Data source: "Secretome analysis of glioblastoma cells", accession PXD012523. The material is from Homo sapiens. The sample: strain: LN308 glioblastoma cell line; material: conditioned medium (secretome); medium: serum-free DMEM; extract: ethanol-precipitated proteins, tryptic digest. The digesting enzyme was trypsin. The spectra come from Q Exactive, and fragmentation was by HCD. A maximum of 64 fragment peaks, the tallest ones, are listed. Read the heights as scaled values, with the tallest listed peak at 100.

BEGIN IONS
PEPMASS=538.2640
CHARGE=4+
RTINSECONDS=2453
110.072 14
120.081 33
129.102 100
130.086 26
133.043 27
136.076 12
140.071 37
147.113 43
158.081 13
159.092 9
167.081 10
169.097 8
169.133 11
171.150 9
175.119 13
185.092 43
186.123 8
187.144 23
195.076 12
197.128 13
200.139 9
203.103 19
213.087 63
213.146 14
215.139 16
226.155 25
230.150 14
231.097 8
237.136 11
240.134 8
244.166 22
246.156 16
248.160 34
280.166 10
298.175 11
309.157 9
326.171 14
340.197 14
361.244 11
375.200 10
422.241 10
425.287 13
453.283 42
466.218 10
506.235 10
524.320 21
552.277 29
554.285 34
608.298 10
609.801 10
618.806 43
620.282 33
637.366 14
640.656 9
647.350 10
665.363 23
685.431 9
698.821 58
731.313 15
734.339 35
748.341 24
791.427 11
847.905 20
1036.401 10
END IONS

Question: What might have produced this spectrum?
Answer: ETPKGGIAC(cam)EC(cam)RPGFELTK
Est. probability: 99%

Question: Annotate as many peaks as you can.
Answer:
y1: 147.11
y2: 248.16
y3: 361.24
y7: 791.43
y9²⁺: 554.29
y10²⁺: 618.81
y11²⁺: 698.82
y11³⁺: 466.22
y12²⁺: 734.34
y15²⁺: 847.91
y16³⁺: 608.30
y17³⁺: 640.66
b2: 231.10
y1-H2O: 129.10
y1-NH3: 130.09
y2-H2O: 230.15
y4-NH3²⁺: 237.14
y10-H2O²⁺: 609.80
b2-H2O: 213.09
b6-H2O: 552.28
b7-H2O: 665.36
b14-H2O²⁺: 748.34
a2: 203.10
int. KG: 186.12
int. LT-CO: 187.14
int. LT-H2O: 197.13
int. LT: 215.14
int. PK: 226.16
int. PKGG: 340.20
int. PKGGI: 453.28
int. PKGGIA: 524.32
imm F: 120.08
imm C(cam): 133.04